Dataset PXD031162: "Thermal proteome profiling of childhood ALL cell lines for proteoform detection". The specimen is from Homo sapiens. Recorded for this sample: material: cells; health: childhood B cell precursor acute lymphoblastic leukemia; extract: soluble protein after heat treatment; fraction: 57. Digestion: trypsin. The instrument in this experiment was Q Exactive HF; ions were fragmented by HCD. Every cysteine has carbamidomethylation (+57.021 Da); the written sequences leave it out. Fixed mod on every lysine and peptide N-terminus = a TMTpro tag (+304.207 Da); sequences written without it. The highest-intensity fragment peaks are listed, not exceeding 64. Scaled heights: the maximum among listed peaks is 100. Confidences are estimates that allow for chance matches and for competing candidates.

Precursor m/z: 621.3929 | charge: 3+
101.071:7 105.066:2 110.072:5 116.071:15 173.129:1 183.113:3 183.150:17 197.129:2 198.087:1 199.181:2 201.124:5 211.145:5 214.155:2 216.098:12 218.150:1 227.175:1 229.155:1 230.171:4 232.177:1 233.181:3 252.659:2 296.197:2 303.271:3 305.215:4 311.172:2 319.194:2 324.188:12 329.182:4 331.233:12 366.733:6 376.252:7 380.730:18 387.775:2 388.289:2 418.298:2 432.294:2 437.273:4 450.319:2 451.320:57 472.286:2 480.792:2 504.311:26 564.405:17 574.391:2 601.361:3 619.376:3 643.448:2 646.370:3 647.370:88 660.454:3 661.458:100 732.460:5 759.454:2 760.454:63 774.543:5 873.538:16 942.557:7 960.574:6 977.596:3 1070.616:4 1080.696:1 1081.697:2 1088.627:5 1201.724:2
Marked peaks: 101.071 -> immonium Q; 173.129 -> int(LS-CO); 183.113 -> int(LS-H2O); 183.150 -> int(LP-CO); 198.087 -> int(SQ-H2O); 199.181 -> int(IL-CO); 201.124 -> int(LS); 211.145 -> int(LP); 216.098 -> int(SQ); 227.175 -> int(IL); 305.215 -> intact tag; 311.172 -> int(LSQ-H2O); 329.182 -> int(LSQ); 331.233 -> y3(2+); 376.252 -> b1; 387.775 -> y4(2+); 451.320 -> y1; 504.311 -> b2; 564.405 -> y2; 619.376 -> a3; 643.448 -> y3-H2O; 647.370 -> b3; 661.458 -> y3; 732.460 -> a4; 760.454 -> b4; 774.543 -> y4; 873.538 -> b5; 942.557 -> b6-H2O; 960.574 -> b6; 1070.616 -> b7-H2O; 1088.627 -> b7; 1201.724 -> b8
Shortlist:
- AQE[+14.0157]ILSQLPIK (90%)
Molecular formula: C73[13C]14H150N16[15N]4O23
Monoisotopic mass: 1861.1534 Da
Mass error: +1.9 ppm
Explained intensity: 81%
Protein: Glutaredoxin-1 (GLRX, P35754)
Position in protein: 29-39
Species: Homo sapiens
Observed mass: 1861.157 Da